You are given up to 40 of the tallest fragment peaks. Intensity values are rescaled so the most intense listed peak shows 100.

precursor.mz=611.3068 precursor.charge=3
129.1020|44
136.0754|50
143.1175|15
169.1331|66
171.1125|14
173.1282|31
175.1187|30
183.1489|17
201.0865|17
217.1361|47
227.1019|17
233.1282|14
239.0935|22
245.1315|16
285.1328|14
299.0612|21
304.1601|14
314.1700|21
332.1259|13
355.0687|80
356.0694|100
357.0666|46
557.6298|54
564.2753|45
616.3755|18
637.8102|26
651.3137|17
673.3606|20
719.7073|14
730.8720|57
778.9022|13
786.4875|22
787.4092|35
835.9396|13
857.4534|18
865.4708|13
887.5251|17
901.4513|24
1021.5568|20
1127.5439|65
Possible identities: {"LMEALFPEGPERWEK": "high, 90%"}
Precursor mass error: +0.6 ppm; Backbone bonds with an ion: 4 of 14; From protein: Rho guanine nucleotide exchange factor 2 (Arhgef2, Q60875); Species: Mus musculus
Interpreted peaks: 129.1020 y1-H2O | 217.1361 a2 | 245.1315 b2 | 564.2753 y9^2 | 637.8102 y10^2 | 901.4513 y7 | 1127.5439 y9

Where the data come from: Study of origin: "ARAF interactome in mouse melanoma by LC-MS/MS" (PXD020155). The sample originates from Mus musculus. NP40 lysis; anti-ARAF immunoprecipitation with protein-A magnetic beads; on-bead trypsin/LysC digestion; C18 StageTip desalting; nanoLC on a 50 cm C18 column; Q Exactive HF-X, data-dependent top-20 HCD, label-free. The sample: strain: NRAS-mutated mouse melanoma cells; material: cultured melanoma cells; medium: HAM F-12 with 10% fetal bovine serum; extract: anti-ARAF immunoprecipitation, on-bead tryptic digest. Proteins were subjected to digestion with trypsin. The mass spectrometer used was Q Exactive HF-X, with HCD as the fragmentation method.